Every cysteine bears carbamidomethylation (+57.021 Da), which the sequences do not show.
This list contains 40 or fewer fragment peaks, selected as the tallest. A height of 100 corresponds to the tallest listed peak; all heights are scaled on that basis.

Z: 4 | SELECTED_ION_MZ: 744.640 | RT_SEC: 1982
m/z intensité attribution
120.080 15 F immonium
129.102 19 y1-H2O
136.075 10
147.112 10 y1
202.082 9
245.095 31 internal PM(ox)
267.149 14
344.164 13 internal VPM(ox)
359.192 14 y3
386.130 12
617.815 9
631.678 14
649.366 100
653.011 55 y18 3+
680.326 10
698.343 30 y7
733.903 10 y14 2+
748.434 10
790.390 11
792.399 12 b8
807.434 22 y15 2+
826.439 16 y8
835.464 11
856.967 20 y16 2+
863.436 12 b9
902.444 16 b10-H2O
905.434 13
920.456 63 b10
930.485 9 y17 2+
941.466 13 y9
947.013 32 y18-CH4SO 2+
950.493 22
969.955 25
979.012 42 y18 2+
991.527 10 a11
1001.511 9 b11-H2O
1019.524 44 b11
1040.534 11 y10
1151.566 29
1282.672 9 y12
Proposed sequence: EAIAHAQAAGVPM(ox)VFAINKVDKPGANPDK
Confidence in the match: 0.99
Modifications: oxidation on M13 | Elemental formula: C131H211N37O40S | Calculated monoisotopic mass: 2974.5335 Da | Share of listed intensity explained: 64% | Cleavages seen: 15 of 28 | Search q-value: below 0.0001 | From protein: Translation initiation factor IF-2 (infB, A0A2D3LIT6) | Protein positions: 555-583 | Taxon: Prevotella intermedia | Measured neutral mass: 2974.531 Da

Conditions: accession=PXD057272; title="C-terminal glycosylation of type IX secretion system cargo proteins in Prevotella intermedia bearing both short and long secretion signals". Sample species: Prevotella intermedia ATCC 25611 = DSM 20706. Sample details: strain: ATCC 25611; medium: brain-heart infusion and tryptic soy broth with hemin, vitamin K and cysteine; time: 24 h growth. Protease used: trypsin. Spectra were acquired on Orbitrap Fusion Lumos.